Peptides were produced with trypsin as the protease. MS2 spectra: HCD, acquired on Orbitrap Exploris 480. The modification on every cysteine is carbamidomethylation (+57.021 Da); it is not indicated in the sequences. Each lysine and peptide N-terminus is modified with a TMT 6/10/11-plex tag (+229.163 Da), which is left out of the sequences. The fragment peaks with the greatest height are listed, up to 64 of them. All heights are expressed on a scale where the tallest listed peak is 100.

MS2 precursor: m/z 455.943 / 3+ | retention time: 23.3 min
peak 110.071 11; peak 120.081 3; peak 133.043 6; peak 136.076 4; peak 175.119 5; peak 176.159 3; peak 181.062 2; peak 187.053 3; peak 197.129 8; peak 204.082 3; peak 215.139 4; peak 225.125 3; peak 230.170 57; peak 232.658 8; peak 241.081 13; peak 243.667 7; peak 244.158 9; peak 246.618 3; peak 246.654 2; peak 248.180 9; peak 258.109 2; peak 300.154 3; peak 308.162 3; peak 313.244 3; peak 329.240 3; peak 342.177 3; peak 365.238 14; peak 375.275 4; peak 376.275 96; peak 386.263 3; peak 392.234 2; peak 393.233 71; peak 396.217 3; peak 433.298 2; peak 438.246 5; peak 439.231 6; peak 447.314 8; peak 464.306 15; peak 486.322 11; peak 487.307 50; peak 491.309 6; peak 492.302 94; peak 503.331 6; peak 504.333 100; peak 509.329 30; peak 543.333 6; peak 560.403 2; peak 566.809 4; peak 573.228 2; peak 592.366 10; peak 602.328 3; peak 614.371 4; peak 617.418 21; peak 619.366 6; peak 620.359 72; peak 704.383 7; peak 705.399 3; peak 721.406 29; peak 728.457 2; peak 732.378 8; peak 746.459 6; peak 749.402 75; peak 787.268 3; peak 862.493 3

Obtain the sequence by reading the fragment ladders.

For precursor m/z 455.943 and charge 3+: neutral mass 1364.807 Da.

Starting from water plus a proton (19.018), the y series reads from the C-terminus:
y1 376.275: +357.257 = K(+229.16)
y2 504.333: +128.058 = Q
y3 617.418: +113.085 = L/I
y4 746.459: +129.041 = E
MH+ - last y ion: 619.36 = a stretch that the mass alone does not identify

b series (read from the N-terminus; start 1.007, a proton):
b1 393.233: +392.226 = Y with the terminal +229.16
b2 492.302: +99.069 = V
b3 620.359: +128.057 = Q
b4 749.402: +129.043 = E
b5 862.493: +113.091 = L/I
Final b -> MH+ less water: 485.31 = a gap (could be K(+229.16) + Q, in either order)

The match is the peptide YVQELQK. Its calculated mass is 1364.807 Da. The ladders do not distinguish L from I.

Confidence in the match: secure
Peak assignments:
- 136.076: immonium Y
- 230.170: intact tag
- 244.158: y2-NH3^2+
- 258.109: internal QE
- 365.238: a1
- 376.275: y1
- 393.233: b1
- 464.306: a2
- 486.322: y2-H2O
- 492.302: b2
- 504.333: y2
- 592.366: a3
- 617.418: y3
- 620.359: b3
- 721.406: a4
- 732.378: b4-NH3
- 746.459: y4
- 749.402: b4
- 862.493: b5